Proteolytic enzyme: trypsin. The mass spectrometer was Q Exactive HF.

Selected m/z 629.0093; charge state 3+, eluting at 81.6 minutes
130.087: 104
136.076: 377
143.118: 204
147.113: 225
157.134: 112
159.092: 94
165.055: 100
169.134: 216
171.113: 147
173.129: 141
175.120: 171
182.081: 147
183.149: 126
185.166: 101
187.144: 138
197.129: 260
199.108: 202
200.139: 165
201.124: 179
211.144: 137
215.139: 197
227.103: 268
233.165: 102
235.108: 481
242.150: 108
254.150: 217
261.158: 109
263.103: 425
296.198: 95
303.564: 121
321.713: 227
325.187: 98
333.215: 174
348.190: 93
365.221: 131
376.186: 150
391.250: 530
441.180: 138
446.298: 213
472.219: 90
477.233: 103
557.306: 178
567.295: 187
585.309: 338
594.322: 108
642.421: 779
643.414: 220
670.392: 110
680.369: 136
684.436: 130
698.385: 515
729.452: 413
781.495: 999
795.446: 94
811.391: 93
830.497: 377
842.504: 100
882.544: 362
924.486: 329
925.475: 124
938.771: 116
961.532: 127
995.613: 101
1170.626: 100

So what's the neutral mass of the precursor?
In daltons, 1884.006, from (m/z − 1.00728) × 3.

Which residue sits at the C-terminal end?
Lysine, written K.

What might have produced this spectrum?
1) LPTSWLPEMTSPVISVK [0.99]

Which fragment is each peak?
130.09: y1-NH3; 147.11: y1; 159.09: imm(W); 183.15: a2; 211.14: b2; 215.14: y4-NH3^2+; 321.71: y6^2+; 333.22: y3; 446.30: y4; 472.22: internal-PTSW; 557.31: a5; 567.30: b5-H2O; 585.31: b5; 594.32: y11^2+; 642.42: y6; 670.39: a6; 680.37: b6-H2O; 698.39: b6; 729.45: y7; 795.45: b7; 830.50: y8; 924.49: b8; 961.53: y9; 1170.63: y11-NH3
Further peaks fit a co-eluting peptide: DFLTPPLLSVR, 2+, precursor 629.36. Ions: 175.12: y1; 263.10: b2; 376.19: b3; 477.23: b4; 781.50: y7; 882.54: y8